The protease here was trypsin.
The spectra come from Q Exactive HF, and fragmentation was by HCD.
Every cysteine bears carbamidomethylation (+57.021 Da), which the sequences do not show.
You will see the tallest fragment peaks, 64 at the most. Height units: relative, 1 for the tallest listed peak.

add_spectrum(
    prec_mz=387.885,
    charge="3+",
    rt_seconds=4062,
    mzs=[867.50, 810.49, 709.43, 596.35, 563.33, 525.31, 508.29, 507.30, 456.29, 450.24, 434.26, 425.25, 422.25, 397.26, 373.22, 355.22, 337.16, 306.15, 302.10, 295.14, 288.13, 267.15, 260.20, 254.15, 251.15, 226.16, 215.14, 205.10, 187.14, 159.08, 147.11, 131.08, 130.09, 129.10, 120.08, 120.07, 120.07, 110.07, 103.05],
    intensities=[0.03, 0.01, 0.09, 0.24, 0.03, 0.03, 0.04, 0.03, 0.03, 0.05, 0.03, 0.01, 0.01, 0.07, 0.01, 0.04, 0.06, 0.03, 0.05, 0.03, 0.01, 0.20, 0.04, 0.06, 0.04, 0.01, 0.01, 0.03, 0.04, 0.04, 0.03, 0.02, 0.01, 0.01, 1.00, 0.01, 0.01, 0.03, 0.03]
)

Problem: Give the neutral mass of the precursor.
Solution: The neutral mass is 1160.633 Da, from (m/z − 1.00728) × 3.

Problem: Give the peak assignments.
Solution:
- 110.07: immonium H
- 120.08: immonium F
- 129.10: y1-H2O
- 130.09: y1-NH3
- 131.08: GT-CO internal
- 147.11: y1
- 159.08: GT internal
- 187.14: TI-CO internal
- 205.10: FG internal
- 215.14: TI internal
- 251.15: HL internal
- 260.20: y2
- 267.15: a2
- 288.13: FGT-H2O internal
- 295.14: b2
- 306.15: FGT internal
- 337.16: AQH internal
- 355.22: y6++
- 397.26: y3
- 425.25: y8-H2O++
- 434.26: y8++
- 450.24: IAQH internal
- 507.30: y4-H2O
- 508.29: y4-NH3
- 525.31: y4
- 596.35: y5
- 709.43: y6
- 810.49: y7
- 867.50: y8

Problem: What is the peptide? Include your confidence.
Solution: FFGTIAQHLK (99%)

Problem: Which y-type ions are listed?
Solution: y1, y2, y3, y4, y5, y6, y7 and y8.

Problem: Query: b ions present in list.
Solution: b2.

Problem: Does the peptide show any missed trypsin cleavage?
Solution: No, none.